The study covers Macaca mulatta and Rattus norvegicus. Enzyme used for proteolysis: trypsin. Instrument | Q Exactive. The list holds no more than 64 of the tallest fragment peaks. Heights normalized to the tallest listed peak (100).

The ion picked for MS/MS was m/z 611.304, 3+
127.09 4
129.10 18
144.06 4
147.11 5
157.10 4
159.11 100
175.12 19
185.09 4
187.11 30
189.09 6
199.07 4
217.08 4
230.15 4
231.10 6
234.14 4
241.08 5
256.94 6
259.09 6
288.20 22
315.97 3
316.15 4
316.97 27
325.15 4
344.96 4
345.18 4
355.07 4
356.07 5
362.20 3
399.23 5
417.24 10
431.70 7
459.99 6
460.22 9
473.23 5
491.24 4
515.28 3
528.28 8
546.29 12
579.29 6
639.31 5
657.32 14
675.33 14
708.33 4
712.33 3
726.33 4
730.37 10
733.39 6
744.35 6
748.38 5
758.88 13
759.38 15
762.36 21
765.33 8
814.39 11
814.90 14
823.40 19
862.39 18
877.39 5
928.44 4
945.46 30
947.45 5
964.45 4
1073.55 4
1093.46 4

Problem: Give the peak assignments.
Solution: 129.10 [y1-H2O], 147.11 [y1], 157.10 [internal PS-CO], 159.11 [a2], 185.09 [internal PS], 187.11 [b2], 189.09 [internal ST], 230.15 [internal TK], 234.14 [y2], 316.15 [b3], 345.18 [y3-NH3], 362.20 [y3], 473.23 [y8++], 491.24 [y4], 515.28 [internal PSTTK], 528.28 [y9-H2O++], 579.29 [y10-NH3++], 730.37 [y13++], 733.39 [y6], 758.88 [y14++], 759.38 [y14++ iso1], 814.39 [y15-H2O++], 814.90 [y15-NH3++], 823.40 [y15++], 928.44 [y8-NH3], 945.46 [y8], 1073.55 [y9]

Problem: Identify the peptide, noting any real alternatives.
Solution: SVEGPSTTKPDNKEQSK
Confidence: 0.99
Other contenders: none in contention

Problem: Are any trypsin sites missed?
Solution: 1 missed: after K13.